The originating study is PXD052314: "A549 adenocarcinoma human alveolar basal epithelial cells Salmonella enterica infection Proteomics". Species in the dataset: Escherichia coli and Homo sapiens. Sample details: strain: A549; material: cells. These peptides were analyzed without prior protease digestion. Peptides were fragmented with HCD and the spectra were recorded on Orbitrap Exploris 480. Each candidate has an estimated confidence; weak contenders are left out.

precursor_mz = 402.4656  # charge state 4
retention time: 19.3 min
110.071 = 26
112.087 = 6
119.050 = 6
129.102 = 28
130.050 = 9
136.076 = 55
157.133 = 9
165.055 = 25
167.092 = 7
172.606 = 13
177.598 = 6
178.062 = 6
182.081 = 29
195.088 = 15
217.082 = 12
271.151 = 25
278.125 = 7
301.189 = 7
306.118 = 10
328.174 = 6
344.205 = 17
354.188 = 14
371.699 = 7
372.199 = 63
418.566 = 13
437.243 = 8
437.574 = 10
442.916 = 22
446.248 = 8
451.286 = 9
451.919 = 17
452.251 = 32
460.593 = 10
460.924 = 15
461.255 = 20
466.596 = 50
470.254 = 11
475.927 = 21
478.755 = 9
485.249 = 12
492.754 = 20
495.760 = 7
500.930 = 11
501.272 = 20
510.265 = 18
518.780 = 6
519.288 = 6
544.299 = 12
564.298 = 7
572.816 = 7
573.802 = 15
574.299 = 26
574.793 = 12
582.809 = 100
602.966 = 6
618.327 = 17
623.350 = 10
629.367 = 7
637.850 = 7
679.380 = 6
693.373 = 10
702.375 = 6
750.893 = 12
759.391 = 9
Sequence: RNTAQRQEIRTAY
Certainty: 99%
Modified residues: none | Bond coverage: 9 of 12 | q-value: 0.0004 | Source protein: Annexin A4 (ANXA4, P09525) | Position in protein: 44-56 | Order not fixed by the main ion series: R1-N2, R6-E8
Identified fragments: y1 at 182.081; y4 at 510.265; y5 at 623.350; y8^2+ at 518.780; y9^2+ at 582.809; y10^2+ at 618.327; b2 at 271.151; b3 at 372.199; b8^2+ at 492.754; b10^3+ at 418.566; b11^3+ at 452.251; b12^3+ at 475.927; y9-H2O^2+ at 573.802; y9-NH3^2+ at 574.299; b3-H2O at 354.188; b3-H2O^2+ at 177.598; a3 at 344.205; imm R-NH3 at 112.087; imm Y at 136.076